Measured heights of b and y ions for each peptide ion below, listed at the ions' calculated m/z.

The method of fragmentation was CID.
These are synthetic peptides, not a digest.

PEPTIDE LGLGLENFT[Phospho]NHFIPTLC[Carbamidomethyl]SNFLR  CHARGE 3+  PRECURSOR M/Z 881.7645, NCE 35
1107.562;100 (y_9)
554.284;43 (y_9++)
768.866;40 (b_13++)
712.324;30 (b_12++)
1180.548;18 (y_19++)
796.377;17 (y_6)
1030.974;14 (y_16++)
1536.725;12 (b_13)
844.456;11 (b_8)
909.461;10 (y_7)
1220.646;9 (y_10)
636.346;8 (y_5)
924.458;8 (b_16++)
638.790;6 (b_11++)
809.912;6 (y_13++)
1152.038;6 (y_18++)
610.826;5 (y_10++)
697.388;5 (b_7)
752.890;5 (y_12++)
1010.509;5 (y_8)
1095.495;5 (y_17++)
454.302;4 (b_5)
684.361;4 (y_11++)
973.953;4 (y_15++)
1367.714;4 (y_11)
341.218;3 (b_4)
583.345;3 (b_6)
817.392;3 (b_14++)
867.916;3 (b_15++)
1047.990;3 (b_18++)
1139.513;3 (b_10)
1237.090;3 (y_20++)
1423.641;3 (b_12)
455.234;2 (y_7++)
505.758;2 (y_8++)
549.314;2 (y_4)
900.419;2 (y_14++)
1004.474;2 (b_17++)
1025.470;2 (b_9)
1105.011;2 (b_19++)
1178.545;2 (b_20++)
1265.601;2 (y_21++)
398.692;1 (y_6++)
435.271;1 (y_3)
1235.087;1 (b_21++)
1276.572;1 (b_11)

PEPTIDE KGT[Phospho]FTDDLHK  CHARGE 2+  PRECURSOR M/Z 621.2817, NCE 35
845.308;100 (b_7)
397.256;98 (y_3)
557.234;97 (y_9++)
875.426;84 (y_7)
548.229;77 (b_9++)
958.392;77 (b_8)
512.283;60 (y_4)
730.281;46 (b_6)
528.724;34 (y_8++)
1095.451;34 (b_9)
367.138;27 (b_3)
728.357;26 (y_6)
1113.461;25 (y_9)
479.700;23 (b_8++)
186.124;18 (b_2)
284.172;17 (y_2)
514.206;15 (b_4)
615.254;14 (b_5)
314.158;6 (y_5++)
1056.440;6 (y_8)
627.310;5 (y_5)
438.217;3 (y_7++)
365.644;2 (b_6++)
423.157;2 (b_7++)

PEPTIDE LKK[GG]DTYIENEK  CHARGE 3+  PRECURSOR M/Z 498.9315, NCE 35
632.325;100 (y_5)
519.241;78 (y_4)
432.235;56 (b_6++)
691.352;25 (y_10++)
316.666;23 (y_5++)
863.462;18 (b_6)
390.198;16 (y_3)
398.198;16 (y_6++)
627.304;16 (y_9++)
795.388;15 (y_6)
599.351;14 (b_4)
488.777;13 (b_7++)
700.399;12 (b_5)
350.703;9 (b_5++)
448.722;9 (y_7++)
300.179;8 (b_4++)
484.324;8 (b_3)
553.298;7 (b_8++)
674.841;6 (b_10++)
242.186;4 (b_2)
896.436;4 (y_7)
610.320;2 (b_9++)
276.155;1 (y_2)

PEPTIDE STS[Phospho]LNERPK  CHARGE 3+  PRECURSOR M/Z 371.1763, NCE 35
462.221;100 (y_7++)
469.169;28 (b_4)
189.087;23 (b_2)
512.745;20 (y_8++)
322.180;18 (y_5++)
378.722;16 (y_6++)
483.208;6 (b_8++)
200.637;5 (y_3++)
244.166;5 (y_2)
356.085;5 (b_3)
400.267;4 (y_3)
434.682;4 (b_7++)
643.352;3 (y_5)
147.113;2 (y_1)
265.158;2 (y_4++)
529.309;2 (y_4)

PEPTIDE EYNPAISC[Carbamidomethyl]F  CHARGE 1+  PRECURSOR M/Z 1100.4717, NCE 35
694.323;100 (y_6)
688.330;77 (b_6)
935.393;58 (b_8)
775.362;35 (b_7)
808.366;23 (y_7)
575.246;9 (b_5)
526.233;5 (y_4)
326.117;2 (y_2)
407.156;2 (b_3)
413.149;2 (y_3)

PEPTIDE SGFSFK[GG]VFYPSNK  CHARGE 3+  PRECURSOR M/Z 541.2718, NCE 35
445.241;100 (y_4)
608.304;58 (y_5)
507.756;42 (b_8++)
755.372;41 (y_6)
589.287;37 (b_9++)
665.843;32 (y_10++)
739.377;29 (y_11++)
526.230;21 (b_5)
378.190;18 (y_6++)
867.436;17 (b_7)
434.222;16 (b_7++)
304.656;15 (y_5++)
768.367;14 (b_6)
427.724;11 (y_7++)
622.327;10 (y_9++)
1014.504;8 (b_8)
223.124;7 (y_4++)
379.161;6 (b_4)
854.441;5 (y_7)
292.129;4 (b_3)
384.687;4 (b_6++)
681.330;4 (b_11++)
348.188;3 (y_3)
637.814;3 (b_10++)
261.156;2 (y_2)
738.351;2 (b_12++)
1177.568;2 (b_9)
548.793;1 (y_8++)

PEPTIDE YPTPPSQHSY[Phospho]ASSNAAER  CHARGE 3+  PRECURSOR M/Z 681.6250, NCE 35
841.352;100 (y_15++)
891.876;72 (y_16++)
792.826;34 (y_14++)
362.171;17 (b_3)
655.266;14 (b_11++)
744.299;14 (y_13++)
568.224;11 (y_10++)
261.123;10 (b_2)
647.311;9 (y_6)
805.380;9 (y_8)
560.279;8 (y_5)
619.748;8 (b_10++)
734.343;7 (y_7)
908.426;6 (b_8)
446.236;5 (y_4)
1135.442;5 (y_10)
636.754;4 (y_11++)
870.357;4 (b_16++)
375.199;3 (y_3)
940.402;3 (y_17++)
1048.410;3 (y_9)
498.233;2 (b_9++)
556.277;2 (b_5)
643.309;2 (b_6)
771.367;2 (b_7)
934.878;2 (b_17++)
403.194;1 (y_8++)
454.717;1 (b_8++)
698.782;1 (b_12++)
742.298;1 (b_13++)
799.320;1 (b_14++)

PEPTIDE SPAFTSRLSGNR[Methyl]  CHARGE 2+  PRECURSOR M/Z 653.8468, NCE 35
1118.559;100 (b_11)
560.315;76 (y_5)
561.804;57 (y_10++)
447.231;49 (y_4)
747.378;48 (b_7)
610.331;40 (y_11++)
256.129;34 (b_3)
526.286;25 (y_9++)
403.198;24 (b_4)
947.495;24 (b_9)
860.462;22 (b_8)
360.199;20 (y_3)
504.245;20 (b_5)
1004.516;14 (b_10)
430.735;13 (b_8++)
189.135;12 (y_1)
452.752;9 (y_8++)
559.783;8 (b_11++)
402.228;7 (y_7++)
716.416;7 (y_6)
803.448;7 (y_7)
303.178;6 (y_2)
358.712;6 (y_6++)
904.496;6 (y_8)
1051.564;6 (y_9)
185.092;4 (b_2)
374.193;4 (b_7++)
502.762;4 (b_10++)
474.251;3 (b_9++)
591.277;3 (b_6)
1122.601;2 (y_10)